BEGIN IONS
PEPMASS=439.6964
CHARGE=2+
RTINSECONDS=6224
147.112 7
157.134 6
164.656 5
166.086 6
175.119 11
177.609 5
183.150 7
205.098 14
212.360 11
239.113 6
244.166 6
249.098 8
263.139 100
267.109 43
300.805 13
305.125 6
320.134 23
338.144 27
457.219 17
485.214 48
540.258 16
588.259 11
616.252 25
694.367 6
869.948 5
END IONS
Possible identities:
- HEAFMPF, probability 98%
Modifications: none
Chemical formula: C42H55N9O10S
Calculated mass: 877.3793 Da
Backbone bonds with an ion: 5 of 6
Peptide ends: one end was not made by the enzyme
Order not fixed by the main ion series: H1-E2
Fragment annotation: y1 at 166.086, y2 at 263.139, b2 at 267.109, b3 at 338.144, b4 at 485.214, b5 at 616.252, b2-H2O at 249.098, b3-H2O at 320.134, a2 at 239.113, a4 at 457.219, a5 at 588.259

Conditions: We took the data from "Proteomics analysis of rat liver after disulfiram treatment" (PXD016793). This one is from Rattus norvegicus. Sample conditions: strain: Sprague-Dawley; material: liver; treatment: none (standard diet alone); dose: 0 mg/kg body weight; medium: standard diet; time: 12 weeks. Protease used: trypsin. MS/MS on Q Exactive, fragmentation by HCD.